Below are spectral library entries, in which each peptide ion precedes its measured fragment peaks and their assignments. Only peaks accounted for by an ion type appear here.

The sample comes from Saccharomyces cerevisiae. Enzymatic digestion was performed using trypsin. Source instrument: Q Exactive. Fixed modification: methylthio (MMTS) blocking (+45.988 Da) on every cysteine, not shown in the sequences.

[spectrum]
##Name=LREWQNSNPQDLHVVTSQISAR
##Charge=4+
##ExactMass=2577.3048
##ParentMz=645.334
202.081;7 int. NS
226.117;21 int. PQ
251.148;6 int. LH
253.165;7 b2-NH3
270.188;5 b2
333.185;33 y3
341.143;29 int. PQD
357.186;10 b5²⁺
382.210;8 b3-NH3
399.236;6 b3
405.699;6 b6-NH3²⁺
446.271;38 y4
454.227;11 int. PQDL
457.726;7 b7²⁺
549.305;9 y10²⁺
557.311;7 y5-NH3
574.325;9 y5
585.311;35 b4
591.285;27 int. PQDLH
605.841;10 y11²⁺
661.363;29 y6
685.378;8 a5
690.353;31 int. PQDLHV
713.374;58 b5
762.407;72 y7
775.914;77 y14²⁺
810.399;9 b6-NH3
827.406;44 b6
832.936;10 y15²⁺
861.474;100 y8
896.429;10 b7-H2O
914.447;21 b7
960.547;45 y9
1011.458;11 b8-NH3
1028.488;40 b8
1097.601;38 y10
1210.689;7 y11
1325.724;8 y12
Confidence: very strong

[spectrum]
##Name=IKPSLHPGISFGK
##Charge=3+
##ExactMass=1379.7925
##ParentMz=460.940
110.072;16 immonium H
120.081;90 immonium F
129.103;100 y1-H2O
130.086;7 y1-NH3
147.113;15 y1
204.134;6 y2
333.195;7 y3-H2O
435.239;8 int. PSLH
438.235;6 y4
570.315;10 y11²⁺
608.341;6 y6
705.394;29 y7
Confidence: very strong

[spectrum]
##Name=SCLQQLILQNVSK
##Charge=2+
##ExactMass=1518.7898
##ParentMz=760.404
129.102;32 y1-H2O
130.086;14 y1-NH3
147.112;23 y1
199.180;6 int. LI-CO
209.041;23 a2
216.134;6 y2-H2O
227.176;8 int. LI
234.144;49 y2
237.035;68 b2
242.149;62 int. LQ
243.108;7 int. QN
257.124;15 int. QQ
333.214;8 y3
350.119;28 b3
355.233;7 int. QLI
356.191;14 int. LQN
370.206;14 int. LQQ
447.256;42 y4
455.259;6 int. LQNV
478.178;19 b4
557.300;7 y5-H2O
558.289;25 y5-NH3
575.312;42 y5
576.833;12 y10-H2O²⁺
589.208;6 b5-NH3
606.237;20 b5
688.398;100 y6
719.316;15 b6
801.481;96 y7
914.564;71 y8
1042.623;51 y9
1153.645;19 y10-NH3
Confidence: very strong

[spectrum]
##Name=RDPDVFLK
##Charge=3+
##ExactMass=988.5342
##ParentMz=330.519
70.066;100 immonium P
72.081;93 immonium V
84.081;30 immonium K-NH3
86.097;63 immonium L/I
88.040;39 immonium D
112.087;4 immonium R-NH3
120.081;60 immonium F
129.102;29 y1-H2O
130.086;21 y1-NH3
147.113;45 y1
213.087;3 int. DP
219.148;3 int. VF-CO
242.185;3 y2-H2O
247.144;3 int. VF
254.123;4 b2-H2O
260.196;24 y2
272.135;33 b2
369.187;23 b3
407.264;24 y3
467.192;3 b4-NH3
484.214;62 b4
506.330;10 y4
583.282;3 b5
Confidence: very strong